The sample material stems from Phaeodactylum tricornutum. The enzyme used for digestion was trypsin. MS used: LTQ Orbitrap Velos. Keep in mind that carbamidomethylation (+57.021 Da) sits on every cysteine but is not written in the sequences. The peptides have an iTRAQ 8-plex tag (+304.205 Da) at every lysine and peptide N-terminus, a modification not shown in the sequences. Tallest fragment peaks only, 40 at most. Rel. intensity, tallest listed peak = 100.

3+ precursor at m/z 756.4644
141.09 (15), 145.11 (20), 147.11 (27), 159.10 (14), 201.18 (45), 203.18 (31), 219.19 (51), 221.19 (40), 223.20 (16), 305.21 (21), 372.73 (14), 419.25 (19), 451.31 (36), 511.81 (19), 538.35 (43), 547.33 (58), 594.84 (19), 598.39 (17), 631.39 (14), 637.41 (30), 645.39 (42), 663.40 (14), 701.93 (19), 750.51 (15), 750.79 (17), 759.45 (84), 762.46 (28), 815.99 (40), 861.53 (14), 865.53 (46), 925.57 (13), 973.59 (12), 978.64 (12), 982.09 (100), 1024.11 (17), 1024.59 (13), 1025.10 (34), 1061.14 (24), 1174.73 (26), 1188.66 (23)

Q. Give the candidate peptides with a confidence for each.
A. {"NGGGKAPVIDLVSK": "99%"}

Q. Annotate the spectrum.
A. cleaved tag 305.21 | b1+ 419.25 | y1+ 451.31 | b5++ 511.81 | y2+ 538.35 | b6++ 547.33 | y3+ 637.41 | b8++ 645.39 | b9++ 701.93 | y4+ 750.51 | prec-NH3+++ 750.79 | b10++ 759.45 | b11++ 815.99 | y5+ 865.53 | y8+ 1174.73